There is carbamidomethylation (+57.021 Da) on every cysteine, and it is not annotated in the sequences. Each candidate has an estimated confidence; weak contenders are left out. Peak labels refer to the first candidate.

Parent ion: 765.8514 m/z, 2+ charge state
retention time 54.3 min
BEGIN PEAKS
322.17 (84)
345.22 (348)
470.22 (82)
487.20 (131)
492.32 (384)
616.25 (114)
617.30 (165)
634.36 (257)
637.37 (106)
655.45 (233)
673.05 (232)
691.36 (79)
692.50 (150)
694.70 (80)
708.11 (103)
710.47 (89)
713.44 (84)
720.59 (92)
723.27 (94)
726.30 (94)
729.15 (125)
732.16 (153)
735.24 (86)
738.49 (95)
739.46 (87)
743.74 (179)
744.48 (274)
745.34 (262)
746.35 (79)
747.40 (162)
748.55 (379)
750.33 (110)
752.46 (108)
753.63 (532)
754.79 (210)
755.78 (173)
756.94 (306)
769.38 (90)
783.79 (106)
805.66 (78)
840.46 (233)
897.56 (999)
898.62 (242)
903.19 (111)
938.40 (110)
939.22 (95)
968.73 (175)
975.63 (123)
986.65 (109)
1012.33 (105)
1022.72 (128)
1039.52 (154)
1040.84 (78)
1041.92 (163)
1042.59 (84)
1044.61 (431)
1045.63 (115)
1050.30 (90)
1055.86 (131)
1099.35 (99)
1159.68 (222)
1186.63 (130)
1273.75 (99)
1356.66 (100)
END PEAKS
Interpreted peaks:
y3: 345.22
y4: 492.32
y5: 655.45
y6: 769.38
y7: 840.46
y8: 897.56
y9: 1044.61
y10: 1159.68
y11: 1273.75
y12^2: 673.05
b5: 487.20
b6: 634.36
b7: 691.36
b10: 1039.52
b11: 1186.63
b13: 1356.66
y6-NH3: 752.46
b5-NH3: 470.22
b6-H2O: 616.25
b6-NH3: 617.30
b8-H2O: 744.48
y11^2 or y5-H2O: 637.37
prec-H2O^2: 756.94
y8+i: 898.62
y9+i: 1045.63
Call: DAANDFGANYFGIR, near certain, 99%
Modifications: none
Calculated monoisotopic mass: 1529.6899 Da
Precursor error: -1.1 ppm
Matched intensity: 52%
Taxon: Trypanosoma brucei
Order taken from the database: D1-A2, G12-I13

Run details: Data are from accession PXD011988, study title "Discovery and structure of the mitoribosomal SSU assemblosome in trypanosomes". The analysed material came from Trypanosoma brucei brucei TREU927. The sample: strain: TREU927; material: affinity-purified mitoribosomal small subunit assembly intermediate. Digestion enzyme: trypsin. MS/MS acquired on LTQ Orbitrap Elite. Fragment m/z values are accurate only to about 0.5.